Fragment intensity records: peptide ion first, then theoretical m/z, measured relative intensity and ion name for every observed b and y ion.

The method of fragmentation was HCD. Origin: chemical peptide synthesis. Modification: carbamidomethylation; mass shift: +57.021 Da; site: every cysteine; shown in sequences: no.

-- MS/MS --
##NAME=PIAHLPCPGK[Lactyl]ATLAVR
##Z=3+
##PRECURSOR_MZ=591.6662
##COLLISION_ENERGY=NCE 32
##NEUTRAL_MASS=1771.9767
Peak;Peak m/z;Abund [%];ion
1;175.119;92;y1
2;211.144;24;b2
3;274.187;8;y2
4;280.182;10;y5 2+
5;282.181;4;b3
6;345.224;30;y3
7;415.758;11;y7 2+
8;419.240;40;b4
9;444.269;10;y8 2+
10;458.309;23;y4
11;492.795;70;y9 2+
12;532.324;51;b5
13;559.356;73;y5
14;572.811;7;y10 2+
15;629.377;6;b6
16;630.393;100;y6
17;830.509;15;y7
18;838.469;1;y15 2+
19;887.531;23;y8
20;943.482;1;b9
21;984.584;60;y9
22;1143.598;4;b10
23;1144.614;4;y10

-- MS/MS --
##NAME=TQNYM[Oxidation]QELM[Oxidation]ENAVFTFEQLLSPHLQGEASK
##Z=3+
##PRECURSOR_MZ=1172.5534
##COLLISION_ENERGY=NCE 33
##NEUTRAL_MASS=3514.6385
Peak;Peak m/z;Abund [%];ion
1;147.113;43;y1
2;230.114;41;b2
3;234.145;23;y2
4;344.156;11;b3
5;491.246;13;y5
6;507.220;15;b4
7;619.305;17;y6
8;732.389;29;y7
9;869.448;23;y8
10;966.497;78;y17 2+
11;966.500;78;y9
12;1051.549;14;y19 2+
13;1053.532;48;y10
14;1166.616;42;y11
15;1173.092;100;y21 2+
16;1536.802;25;y14
17;1707.803;16;y29 2+

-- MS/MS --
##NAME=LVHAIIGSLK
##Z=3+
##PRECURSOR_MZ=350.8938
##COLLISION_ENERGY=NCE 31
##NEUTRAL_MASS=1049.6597
Peak;Peak m/z;Abund [%];ion
1;147.113;13;y1
2;174.118;1;y3 2+
3;175.613;1;b3 2+
4;202.629;1;y4 2+
5;211.132;1;b4 2+
6;213.160;1;b2
7;259.171;1;y5 2+
8;260.197;5;y2
9;267.674;1;b5 2+
10;347.229;9;y3
11;350.219;100;b3
12;404.250;35;y4
13;419.761;12;y8 2+
14;421.256;22;b4
15;469.295;4;y9 2+
16;517.334;13;y5
17;534.340;16;b5
18;630.419;2;y6
19;647.424;1;b6
20;701.456;9;y7
21;704.445;1;b7
22;791.477;1;b8
23;838.515;1;y8

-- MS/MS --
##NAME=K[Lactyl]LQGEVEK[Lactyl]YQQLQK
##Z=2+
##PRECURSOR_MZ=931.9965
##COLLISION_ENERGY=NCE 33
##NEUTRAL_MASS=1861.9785
Peak;Peak m/z;Abund [%];ion
1;147.113;22;y1
2;275.171;19;y2
3;314.207;100;b2
4;388.255;39;y3
5;442.266;79;b3
6;499.287;28;b4
7;516.314;47;y4
8;610.314;11;b9 2+
9;628.330;21;b5
10;644.373;43;y5
11;727.398;8;b6
12;807.436;91;y6
13;856.441;12;b7
14;1007.552;69;y7
15;1056.557;10;b8
16;1136.595;73;y8
17;1219.620;6;b9
18;1235.663;67;y9
19;1347.679;5;b10
20;1364.706;22;y10
21;1421.727;94;y11
22;1549.786;41;y12
23;1662.870;11;y13

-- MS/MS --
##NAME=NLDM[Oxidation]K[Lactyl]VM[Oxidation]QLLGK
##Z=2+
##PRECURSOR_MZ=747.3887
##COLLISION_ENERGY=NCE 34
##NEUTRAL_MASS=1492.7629
Peak;Peak m/z;Abund [%];ion
1;147.113;65;y1
2;204.134;100;y2
3;228.134;23;b2
4;317.218;29;y3
5;936.417;45;b7
6;1064.475;21;b8
7;1177.559;47;b9
8;1290.643;22;b10
9;1347.665;21;b11

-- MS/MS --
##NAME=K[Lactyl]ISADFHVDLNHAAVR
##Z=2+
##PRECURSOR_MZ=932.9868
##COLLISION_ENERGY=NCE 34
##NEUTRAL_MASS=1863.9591
Peak;Peak m/z;Abund [%];ion
1;175.119;89;y1
2;274.187;20;y2
3;314.207;53;b2
4;345.224;23;y3
5;401.239;29;b3
6;416.262;32;y4
7;553.320;19;y5
8;566.305;37;y10 2+
9;587.304;18;b5
10;639.839;23;y11 2+
11;667.363;36;y6
12;776.387;19;y14 2+
13;780.448;67;y7
14;871.431;37;b7
15;895.474;100;y8
16;994.543;100;y9
17;1131.602;94;y10
18;1278.670;33;y11
19;1393.697;34;y12
20;1464.734;25;y13
21;1551.766;67;y14

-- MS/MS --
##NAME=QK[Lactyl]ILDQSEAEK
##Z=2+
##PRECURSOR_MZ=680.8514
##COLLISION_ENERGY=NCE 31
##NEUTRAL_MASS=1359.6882
Peak;Peak m/z;Abund [%];ion
1;147.113;38;y1
2;276.155;26;y2
3;329.182;59;b2
4;347.193;35;y3
5;399.721;1;b6 2+
6;442.266;23;b3
7;443.237;1;b7 2+
8;460.222;4;y8 2+
9;476.235;11;y4
10;507.759;1;b8 2+
11;516.764;3;y9 2+
12;555.350;3;b4
13;563.267;30;y5
14;607.799;1;b10 2+
15;670.377;2;b5
16;691.326;36;y6
17;798.436;2;b6
18;806.353;79;y7
19;885.468;2;b7
20;919.437;100;y8
21;1014.510;5;b8
22;1032.521;92;y9
23;1232.637;3;y10

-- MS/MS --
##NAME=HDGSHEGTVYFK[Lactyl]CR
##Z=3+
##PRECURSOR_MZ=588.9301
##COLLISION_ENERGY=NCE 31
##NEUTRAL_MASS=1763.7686
Peak;Peak m/z;Abund [%];ion
1;175.119;100;y1
2;253.093;12;b2
3;267.606;24;b5 2+
4;310.115;1;b3
5;332.128;25;b6 2+
6;341.671;1;y4 2+
7;360.638;13;b7 2+
8;460.696;14;b9 2+
9;534.206;13;b5
10;542.228;6;b10 2+
11;615.762;2;b11 2+
12;720.270;1;b7
13;821.317;5;b8
14;920.386;4;b9
15;1045.514;1;y7
16;1083.449;3;b10
17;1102.535;6;y8

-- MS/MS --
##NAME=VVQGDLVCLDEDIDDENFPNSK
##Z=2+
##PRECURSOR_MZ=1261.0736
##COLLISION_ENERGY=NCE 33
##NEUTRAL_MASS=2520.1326
Peak;Peak m/z;Abund [%];ion
1;199.144;14;b2
2;234.145;10;y2
3;327.203;10;b3
4;348.188;11;y3
5;445.241;100;y4
6;592.309;19;y5
7;612.335;22;b6
8;1065.448;24;y9
9;1178.532;21;y10
10;1810.744;11;y15

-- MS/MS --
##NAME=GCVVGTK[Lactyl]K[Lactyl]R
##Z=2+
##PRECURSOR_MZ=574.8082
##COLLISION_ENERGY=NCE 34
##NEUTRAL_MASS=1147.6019
Peak;Peak m/z;Abund [%];ion
1;175.119;9;y1
2;317.128;1;b3
3;338.703;1;y4 2+
4;367.214;1;y5 2+
5;375.235;5;y2
6;416.196;1;b4
7;416.748;3;y6 2+
8;466.282;1;y7 2+
9;473.218;2;b5
10;575.351;7;y3
11;676.399;12;y4
12;733.420;100;y5
13;832.489;76;y6
14;931.557;31;y7

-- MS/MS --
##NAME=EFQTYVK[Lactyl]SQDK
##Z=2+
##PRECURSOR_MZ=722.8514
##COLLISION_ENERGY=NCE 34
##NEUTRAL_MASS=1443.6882
Peak;Peak m/z;Abund [%];ion
1;147.113;26;y1
2;262.140;23;y2
3;277.118;11;b2
4;390.198;14;y3
5;405.177;11;b3
6;470.243;2;y7 2+
7;477.230;93;y4
8;677.346;100;y5
9;776.415;81;y6
10;939.478;69;y7
11;1040.526;83;y8
12;1168.584;17;y9

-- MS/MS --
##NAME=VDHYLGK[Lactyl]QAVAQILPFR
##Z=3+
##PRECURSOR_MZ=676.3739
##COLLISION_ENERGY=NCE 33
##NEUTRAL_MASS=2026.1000
Peak;Peak m/z;Abund [%];ion
1;175.119;40;y1
2;210.124;5;y3 2+
3;352.162;17;b3
4;419.240;54;y3
5;443.227;10;b7 2+
6;507.256;19;b8 2+
7;515.225;15;b4
8;532.324;50;y4
9;542.775;16;b9 2+
10;628.309;23;b5
11;645.408;39;y5
12;685.330;28;b6
13;773.467;43;y6
14;844.504;100;y7
15;885.446;28;b7
16;943.572;26;y8
17;1013.505;14;b8
18;1014.609;8;y9
19;1084.542;25;b9

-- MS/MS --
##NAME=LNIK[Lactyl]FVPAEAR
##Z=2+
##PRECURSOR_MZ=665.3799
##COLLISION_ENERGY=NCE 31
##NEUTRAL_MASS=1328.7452
Peak;Peak m/z;Abund [%];ion
1;175.119;49;y1
2;228.134;96;b2
3;246.156;22;y2
4;341.218;17;b3
5;395.216;3;y7 2+
6;446.236;8;y4
7;478.284;2;b8 2+
8;541.334;7;b4
9;543.289;82;y5
10;551.816;7;y9 2+
11;608.838;1;y10 2+
12;642.357;42;y6
13;688.403;7;b5
14;787.471;6;b6
15;789.425;98;y7
16;955.561;1;b8
17;989.541;100;y8
18;1102.625;38;y9
19;1216.668;3;y10

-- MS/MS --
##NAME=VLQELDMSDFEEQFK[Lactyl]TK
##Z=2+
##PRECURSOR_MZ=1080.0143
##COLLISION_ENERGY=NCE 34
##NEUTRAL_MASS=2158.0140
Peak;Peak m/z;Abund [%];ion
1;147.113;21;y1
2;213.160;77;b2
3;248.160;48;y2
4;341.218;100;b3
5;448.277;98;y3
6;470.261;60;b4
7;583.345;9;b5
8;595.345;99;y4
9;698.372;18;b6
10;723.404;46;y5
11;852.446;60;y6
12;981.489;41;y7
13;1128.557;63;y8
14;1243.584;50;y9
15;1330.616;87;y10
16;1461.657;51;y11
17;1576.684;70;y12
18;1689.768;28;y13
19;1818.810;13;y14